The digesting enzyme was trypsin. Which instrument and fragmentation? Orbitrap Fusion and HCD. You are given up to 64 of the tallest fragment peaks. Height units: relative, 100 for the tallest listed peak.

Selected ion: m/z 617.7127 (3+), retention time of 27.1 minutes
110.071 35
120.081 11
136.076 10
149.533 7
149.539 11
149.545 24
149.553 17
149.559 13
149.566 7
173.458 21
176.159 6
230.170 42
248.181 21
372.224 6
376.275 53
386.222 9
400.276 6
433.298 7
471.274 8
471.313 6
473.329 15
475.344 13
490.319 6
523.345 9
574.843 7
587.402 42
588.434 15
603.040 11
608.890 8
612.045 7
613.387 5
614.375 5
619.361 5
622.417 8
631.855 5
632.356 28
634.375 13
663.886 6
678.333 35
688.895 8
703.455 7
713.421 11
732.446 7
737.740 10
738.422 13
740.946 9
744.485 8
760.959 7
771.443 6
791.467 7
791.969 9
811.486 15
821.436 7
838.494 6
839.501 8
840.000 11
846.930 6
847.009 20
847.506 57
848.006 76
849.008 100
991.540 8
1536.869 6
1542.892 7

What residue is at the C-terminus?
K = lysine.

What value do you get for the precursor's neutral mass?
1850.116 Da, i.e. (m/z − 1.00728) × 3.

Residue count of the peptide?
10 residues long.

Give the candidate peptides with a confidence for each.
- [TMT6plex]-TTMDIK[TMT6plex]DLVK[TMT6plex]: 99%

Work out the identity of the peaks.
- intact tag, 230.170
- y1, 376.275
- y2, 475.344
- b6^2+, 574.843
- y6^2+, 587.402
- y3, 588.434
- b7^2+, 632.356
- b4, 678.333
- b8^2+, 688.895
- y4, 703.455
- y9^2+, 760.959

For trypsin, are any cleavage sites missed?
The peptide has 1, after K6.

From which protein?
Calcium-binding tyrosine phosphorylation-regulated protein (CABYR, O75952), residues 51 to 60.

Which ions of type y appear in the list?
y1, y2, y3, y4, y6 and y9.

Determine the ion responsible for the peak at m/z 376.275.
Assignment for m/z 376.275: y1, i.e. the last residue (K), charge 1+.